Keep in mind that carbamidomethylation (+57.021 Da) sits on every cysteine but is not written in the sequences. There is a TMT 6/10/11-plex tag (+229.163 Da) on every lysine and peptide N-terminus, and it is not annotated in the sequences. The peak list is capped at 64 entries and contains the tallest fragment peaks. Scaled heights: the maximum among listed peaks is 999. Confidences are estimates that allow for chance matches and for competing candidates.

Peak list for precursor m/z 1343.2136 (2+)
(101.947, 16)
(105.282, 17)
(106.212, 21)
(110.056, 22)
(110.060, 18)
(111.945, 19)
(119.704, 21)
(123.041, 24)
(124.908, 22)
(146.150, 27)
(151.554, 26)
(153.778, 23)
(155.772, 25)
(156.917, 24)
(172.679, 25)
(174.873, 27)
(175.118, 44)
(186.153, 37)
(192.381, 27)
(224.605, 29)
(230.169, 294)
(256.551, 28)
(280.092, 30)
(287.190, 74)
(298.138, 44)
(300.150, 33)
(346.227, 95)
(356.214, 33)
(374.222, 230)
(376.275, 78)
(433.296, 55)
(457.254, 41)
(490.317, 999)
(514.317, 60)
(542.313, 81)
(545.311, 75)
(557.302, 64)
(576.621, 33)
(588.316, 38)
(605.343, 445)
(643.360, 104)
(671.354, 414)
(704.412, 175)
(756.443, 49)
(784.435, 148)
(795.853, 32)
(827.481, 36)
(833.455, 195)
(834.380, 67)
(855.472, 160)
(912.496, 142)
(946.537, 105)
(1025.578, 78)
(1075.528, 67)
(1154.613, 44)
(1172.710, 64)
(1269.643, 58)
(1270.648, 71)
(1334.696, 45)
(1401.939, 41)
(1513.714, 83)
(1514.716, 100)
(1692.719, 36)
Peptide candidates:
1. GSPAELAGLEDEDIIIEVN[Deamidated]GGK (almost certain)
Elemental formula: C111[13C]8H195N25[15N]2O42
Monoisotopic mass: 2684.4162 Da
Explained intensity: 82%
Bond coverage: 18 of 21
Source protein: PDZ domain-containing protein (PDZK1, A0ABI7ZKX1)
Organism: Felis catus
Precursor neutral mass: 2684.413 Da
Fragment ions: 376.275 (y1 +K), 433.296 (y2 +G), 490.317 (y3 +G), 605.343 (y4 +N[Deamidated]), 704.412 (y5 +V), 833.455 (y6 +E), 946.537 (y7 +I), 1172.710 (y9 +II), 287.190 (b1 +G), 374.222 (b2 +S), 542.313 (b4 +PA), 671.354 (b5 +E), 784.435 (b6 +L), 855.472 (b7 +A), 912.496 (b8 +G), 1025.578 (b9 +L), 1154.613 (b10 +E), 1269.643 (b11 +D), 1513.714 (b13 +ED), 588.316 (y4-NH3), 356.214 (b2-H2O), 346.227 (a2), 514.317 (a4), 643.360 (a5), 756.443 (a6), 827.481 (a7), 1334.696 (prec-NH3(2+)), 298.138 (internal PAE), 230.169 (intact tag), 1270.648 (b11 13C), 1514.716 (b13 13C)

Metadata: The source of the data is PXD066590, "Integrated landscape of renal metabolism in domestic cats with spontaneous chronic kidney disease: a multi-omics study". This one is from Felis catus. Sample details: material: kidney cortex. enzyme=trypsin. Tandem mass spectra were obtained on Orbitrap Fusion Lumos.